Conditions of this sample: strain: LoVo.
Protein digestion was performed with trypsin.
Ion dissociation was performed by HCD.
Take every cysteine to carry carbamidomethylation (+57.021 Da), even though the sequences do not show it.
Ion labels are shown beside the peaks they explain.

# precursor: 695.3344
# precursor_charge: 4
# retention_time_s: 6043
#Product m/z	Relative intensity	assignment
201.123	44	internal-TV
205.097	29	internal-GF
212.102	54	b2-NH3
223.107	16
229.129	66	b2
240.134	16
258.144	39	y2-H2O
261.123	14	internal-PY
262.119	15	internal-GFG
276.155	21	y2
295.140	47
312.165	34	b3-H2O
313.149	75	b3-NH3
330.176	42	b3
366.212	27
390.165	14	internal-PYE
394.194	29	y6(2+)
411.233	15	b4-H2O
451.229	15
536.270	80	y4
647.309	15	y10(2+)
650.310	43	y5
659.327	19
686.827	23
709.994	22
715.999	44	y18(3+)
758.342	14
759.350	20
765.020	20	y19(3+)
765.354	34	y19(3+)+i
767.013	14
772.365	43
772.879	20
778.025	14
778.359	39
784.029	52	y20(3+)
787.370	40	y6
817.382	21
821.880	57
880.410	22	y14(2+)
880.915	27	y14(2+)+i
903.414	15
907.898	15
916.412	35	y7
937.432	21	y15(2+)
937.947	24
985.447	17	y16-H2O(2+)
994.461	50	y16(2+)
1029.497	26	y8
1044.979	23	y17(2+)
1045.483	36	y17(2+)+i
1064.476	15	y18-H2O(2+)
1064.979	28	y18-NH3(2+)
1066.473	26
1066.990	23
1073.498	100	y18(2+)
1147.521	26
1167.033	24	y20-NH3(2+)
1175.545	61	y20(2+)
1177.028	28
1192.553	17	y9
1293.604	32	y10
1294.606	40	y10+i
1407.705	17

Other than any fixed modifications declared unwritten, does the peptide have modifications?
Yes. To report: carbamylation on the N-terminus.

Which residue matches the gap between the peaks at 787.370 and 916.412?
With a residue mass of 129.043, glutamate (E) matches the gap of 129.042.

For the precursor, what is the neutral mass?
The value is 2777.308 Da, the product of (m/z − 1.00728) and 4.

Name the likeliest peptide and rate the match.
#1 (carb)-GKTVGFGTNNSEHITYLEHNPYEK (very strong)